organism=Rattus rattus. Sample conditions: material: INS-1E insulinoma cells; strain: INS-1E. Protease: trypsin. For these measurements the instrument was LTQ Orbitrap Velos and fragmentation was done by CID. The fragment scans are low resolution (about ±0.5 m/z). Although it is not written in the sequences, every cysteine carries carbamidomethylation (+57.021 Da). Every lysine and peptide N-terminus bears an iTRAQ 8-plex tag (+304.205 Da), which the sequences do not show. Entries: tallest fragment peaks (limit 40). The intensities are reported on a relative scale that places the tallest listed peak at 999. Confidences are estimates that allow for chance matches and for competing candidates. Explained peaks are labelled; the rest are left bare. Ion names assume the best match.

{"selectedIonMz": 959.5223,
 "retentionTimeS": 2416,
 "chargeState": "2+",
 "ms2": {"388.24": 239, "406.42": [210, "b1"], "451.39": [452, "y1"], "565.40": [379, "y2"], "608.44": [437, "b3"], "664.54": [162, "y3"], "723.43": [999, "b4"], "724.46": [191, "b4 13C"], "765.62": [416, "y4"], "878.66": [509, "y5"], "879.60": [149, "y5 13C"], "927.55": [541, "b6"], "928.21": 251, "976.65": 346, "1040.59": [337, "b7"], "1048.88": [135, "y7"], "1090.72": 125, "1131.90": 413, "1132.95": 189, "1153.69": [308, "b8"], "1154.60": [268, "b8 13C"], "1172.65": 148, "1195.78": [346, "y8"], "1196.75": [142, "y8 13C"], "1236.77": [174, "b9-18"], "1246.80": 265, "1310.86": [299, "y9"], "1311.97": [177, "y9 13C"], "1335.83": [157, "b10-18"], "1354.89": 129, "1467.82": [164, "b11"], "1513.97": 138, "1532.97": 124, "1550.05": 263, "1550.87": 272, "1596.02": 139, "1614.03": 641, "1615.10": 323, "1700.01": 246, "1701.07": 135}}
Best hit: TSDDM(ox)GLLTVNK, probability 0.99
Precursor error: -2.0 ppm
Intensity explained: 61%
Bonds covered: 10 of 11
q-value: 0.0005